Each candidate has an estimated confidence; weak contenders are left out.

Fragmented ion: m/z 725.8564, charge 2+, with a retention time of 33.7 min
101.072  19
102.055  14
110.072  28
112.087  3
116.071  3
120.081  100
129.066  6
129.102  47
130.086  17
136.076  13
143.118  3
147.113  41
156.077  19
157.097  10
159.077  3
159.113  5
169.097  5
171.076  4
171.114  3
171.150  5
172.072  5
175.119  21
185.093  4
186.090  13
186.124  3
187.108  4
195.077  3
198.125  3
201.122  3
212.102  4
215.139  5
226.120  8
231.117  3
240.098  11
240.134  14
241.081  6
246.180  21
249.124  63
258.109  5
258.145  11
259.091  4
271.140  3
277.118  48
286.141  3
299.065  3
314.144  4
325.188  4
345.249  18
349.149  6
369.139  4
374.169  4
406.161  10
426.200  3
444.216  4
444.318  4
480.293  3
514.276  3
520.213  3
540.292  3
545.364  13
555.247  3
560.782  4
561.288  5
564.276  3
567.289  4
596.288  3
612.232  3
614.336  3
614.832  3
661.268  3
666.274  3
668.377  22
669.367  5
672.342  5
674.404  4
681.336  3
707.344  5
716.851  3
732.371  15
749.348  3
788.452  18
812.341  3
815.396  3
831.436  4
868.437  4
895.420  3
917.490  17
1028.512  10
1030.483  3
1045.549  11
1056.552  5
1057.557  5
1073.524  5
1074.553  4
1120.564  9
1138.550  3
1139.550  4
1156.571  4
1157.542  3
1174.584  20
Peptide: FEEQENETVVVK
Reliability: firm
PTMs: none; Molecular formula: C63H99N15O24; Mass error: -0.3 ppm; Explained intensity: 56%; Bond coverage: 10 of 11; Source protein: Talin-1 (TLN1, Q9Y490); Location: 2480-2491; Species: Homo sapiens; Neutral mass: 1449.698 Da
Peak labels: immonium F 120.081; a(2) 249.124; b(2) 277.118; y(1)-H2O 129.102; y(1) 147.113; y(2) 246.180; y(10) 1174.584; immonium Q 101.072; y(3) 345.249; y(7) 788.452; y(8) 917.490; y(1)-NH3 130.086; immonium E 102.055; y(5) 545.364; y(9) 1045.549; internal EQ-H2O 240.098; b(3) 406.161; y(9)-NH3 1028.512; internal EE-H2O 241.081; internal EQ 258.109; y(10)-H2O 1156.571; y(4) 444.318; internal EE 259.091; y(6) 674.404; y(9)-H2O²⁺ 514.276; internal TV 201.122; precursor-H2O²⁺ 716.851

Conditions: Species of origin: Homo sapiens. Sample details: material: liver tissue; method: LC-MS/MS, Q Exactive HF. Acquired with HCD fragmentation.